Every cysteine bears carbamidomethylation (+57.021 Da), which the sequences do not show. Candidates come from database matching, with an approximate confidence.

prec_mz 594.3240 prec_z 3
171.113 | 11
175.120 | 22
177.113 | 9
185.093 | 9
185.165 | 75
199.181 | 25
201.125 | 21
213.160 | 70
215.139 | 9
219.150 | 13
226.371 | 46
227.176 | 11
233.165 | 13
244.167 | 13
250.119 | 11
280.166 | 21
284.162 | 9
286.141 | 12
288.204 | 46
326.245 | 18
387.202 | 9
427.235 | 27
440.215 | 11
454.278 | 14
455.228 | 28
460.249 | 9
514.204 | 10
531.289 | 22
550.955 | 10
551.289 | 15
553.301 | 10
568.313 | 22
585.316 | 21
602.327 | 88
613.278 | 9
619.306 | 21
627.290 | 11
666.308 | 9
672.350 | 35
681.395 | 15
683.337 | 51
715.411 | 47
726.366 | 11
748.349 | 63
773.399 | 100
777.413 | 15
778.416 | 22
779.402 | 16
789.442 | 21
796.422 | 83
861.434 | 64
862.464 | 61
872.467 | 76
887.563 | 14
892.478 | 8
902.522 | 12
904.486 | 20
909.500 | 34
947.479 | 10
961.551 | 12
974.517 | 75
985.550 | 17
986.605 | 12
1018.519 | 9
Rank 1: DLKPDNLLVTSMGHIK
Certainty: probable, 90%
Modified residues: none | Chemical formula: C78H133N21O24S | Mass error: -2.9 ppm | Share of listed intensity explained: 34% | Bond coverage: 7 of 15 | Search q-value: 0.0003 | Protein's organism: Homo sapiens | Observed mass: 1779.950 Da | Residues whose order the peaks leave open: D1-N6, G13-K16
Peak labels:
454.278	y(4)
585.316	y(5)
672.350	y(6)
773.399	y(7)
387.202	y(7)(2+)
872.467	y(8)
985.550	y(9)
683.337	b(6)
796.422	b(7)
909.500	b(8)
551.289	b(5)-H2O
666.308	b(6)-NH3
778.416	b(7)-H2O
892.478	b(8)-NH3
201.125	a(2)
326.245	LLV internal
440.215	PDNL internal
455.228	KPDN internal
553.301	PDNLL internal

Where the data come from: Species of origin: Homo sapiens. Experimental condition: strain: MCF7; material: cells; extract: pan-14-3-3 immunoprecipitation. Digestion enzyme: trypsin. Precursors were fragmented using HCD; instrument: Orbitrap Exploris 480.